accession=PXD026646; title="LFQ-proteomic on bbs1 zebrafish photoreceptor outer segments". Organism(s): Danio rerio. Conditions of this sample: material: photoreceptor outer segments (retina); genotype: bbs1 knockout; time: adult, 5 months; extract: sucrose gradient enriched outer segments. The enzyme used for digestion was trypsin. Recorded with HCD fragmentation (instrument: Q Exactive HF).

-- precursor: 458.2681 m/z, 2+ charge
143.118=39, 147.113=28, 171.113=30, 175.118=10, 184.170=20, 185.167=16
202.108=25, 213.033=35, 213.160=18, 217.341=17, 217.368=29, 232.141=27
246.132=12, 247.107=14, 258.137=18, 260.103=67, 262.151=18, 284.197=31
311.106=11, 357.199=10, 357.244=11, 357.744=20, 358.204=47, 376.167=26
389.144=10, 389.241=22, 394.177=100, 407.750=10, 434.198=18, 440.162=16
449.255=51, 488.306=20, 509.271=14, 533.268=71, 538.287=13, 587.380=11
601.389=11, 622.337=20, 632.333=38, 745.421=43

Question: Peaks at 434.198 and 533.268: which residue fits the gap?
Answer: gap=99.070; residue=valine (V); residue mass=99.068

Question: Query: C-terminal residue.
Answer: That is arginine (R).

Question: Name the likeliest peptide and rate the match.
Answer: AVLVVSDGR
Conf.: secure, 99%

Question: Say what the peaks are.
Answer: 175.118 is y1, 232.141 is y2, 434.198 is y4, 533.268 is y5, 632.333 is y6, 745.421 is y7, 171.113 is b2, 284.197 is b3, 258.137 is y5-H2O(2+), 143.118 is a2, 449.255 is precursor-H2O(2+)

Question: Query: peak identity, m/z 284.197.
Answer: Ion: b3. m/z: 284.197. Corresponds to the first 3 residues (AVL), charge 1+.